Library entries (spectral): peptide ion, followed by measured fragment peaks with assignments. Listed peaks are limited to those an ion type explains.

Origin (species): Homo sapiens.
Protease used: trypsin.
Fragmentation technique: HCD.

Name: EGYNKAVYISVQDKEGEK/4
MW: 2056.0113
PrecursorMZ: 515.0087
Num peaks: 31
129.1018 19 y1-18
130.0858 8 y1-17
136.0751 100 immonium Y
147.1120 11 y1
159.1121 37 SV-28 internal
187.1068 9 SV internal
201.1224 7 IS internal
249.1586 46 YI-28 internal
277.1534 9 YI internal
278.1123 6 YN internal
333.1752 14 y3
408.1962 13 y7-18^2
408.6904 17 y7-17^2
417.1993 7 y7^2
446.1653 10 b4-18
462.2171 10 y4
466.7341 14 y8^2
510.2519 53 y9^2
566.7937 23 y10^2
574.2585 13 b5-18
590.3126 18 y5
645.2956 53 b6-18
648.3229 15 y11^2
705.3378 21 y6
744.3636 27 b7-18
815.3861 9 y7-18
816.3723 19 y7-17
833.3969 19 y7
907.4258 6 b8-18
932.4611 7 y8
1019.4977 23 y9
Chance of being right: 0.99

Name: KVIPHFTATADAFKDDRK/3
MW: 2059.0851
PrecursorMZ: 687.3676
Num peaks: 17
110.0719 56 immonium H
120.0814 30 immonium F
129.1026 100 y1-18
147.1129 22 y1
303.2156 11 y2
323.2460 11 b3-18
341.2554 13 b3
418.2424 12 y3
661.3655 23 y5
743.3807 24 y13^2
851.9293 11 y15-17^2
860.4246 56 y15^2
879.4744 11 y7
1166.5676 10 y10
1338.6661 18 y12
1339.6743 20 y12 isotope
1485.7509 24 y13
Chance of being right: 0.99